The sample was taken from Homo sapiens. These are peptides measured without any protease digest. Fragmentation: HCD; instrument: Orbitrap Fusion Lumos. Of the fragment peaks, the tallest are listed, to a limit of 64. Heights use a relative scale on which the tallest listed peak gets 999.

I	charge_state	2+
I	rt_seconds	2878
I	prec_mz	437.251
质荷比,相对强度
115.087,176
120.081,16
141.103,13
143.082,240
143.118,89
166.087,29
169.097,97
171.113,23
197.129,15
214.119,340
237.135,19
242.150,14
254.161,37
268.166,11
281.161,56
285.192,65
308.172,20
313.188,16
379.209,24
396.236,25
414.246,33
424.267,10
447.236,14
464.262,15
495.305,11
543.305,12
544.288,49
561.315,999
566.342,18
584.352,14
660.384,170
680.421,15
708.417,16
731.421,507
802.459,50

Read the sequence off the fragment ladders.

At charge 2+, a precursor m/z of 437.251 gives a neutral mass of 872.487 Da.

Starting from water plus a proton (19.018), the y series reads from the C-terminus:
y1 166.087: +147.069 = F
y(n) 464.262: +298.175 = a gap (residues unknown)
y(n) 561.315: +97.053 = P
y(n) 660.384: +99.069 = V
y(n) 731.421: +71.037 = A
y(n) 802.459: +71.038 = A
Delta mass, final y ion to intact peptide (MH+): 71.04 = A

b series, read from the N-terminus, starting from a proton (1.007):
b2 143.082: +142.075 = maybe A + A
b3 214.119: +71.037 = A
b4 313.188: +99.069 = V
b6 566.342: +253.154 = perhaps P + R (order unknown)
b8 708.417: +142.075 = maybe A + A
End of the b ladder to MH+ - H2O: 147.07 = F

Joining the ladders at b 566.342 and y 464.262: 156.10 = R

So far the sequence reads AAAVPR{142.075}F, with masses in place of the unread parts.

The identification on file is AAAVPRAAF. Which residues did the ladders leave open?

142.075 Da is AA, whose residues add up to 142.074.
The whole peptide comes to 872.487 Da, against 872.487 measured.

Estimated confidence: secure
What each peak is: 561.32 = y(5)+ | 731.42 = y(7)+ | 214.12 = b(3)+ | 143.08 = b(2)+ | 115.09 = a(2)+ | 660.38 = y(6)+ | 143.12 = int. AV-CO | 285.19 = a(4)+ | 281.16 = y(5)++ | 802.46 = y(8)+ | 544.29 = y(5)-NH3+ | 254.16 = int. PR | 166.09 = y(1)+ | 396.24 = int. PRAA | 171.11 = int. AV | 566.34 = b(6)+ | 313.19 = b(4)+ | 120.08 = imm(F) | 708.42 = b(8)+ | 197.13 = int. VP | 680.42 = a(8)+ | 464.26 = y(4)+ | 447.24 = y(4)-NH3+ | 242.15 = int. AAV | 268.17 = int. AVP | 424.27 = int. AVPR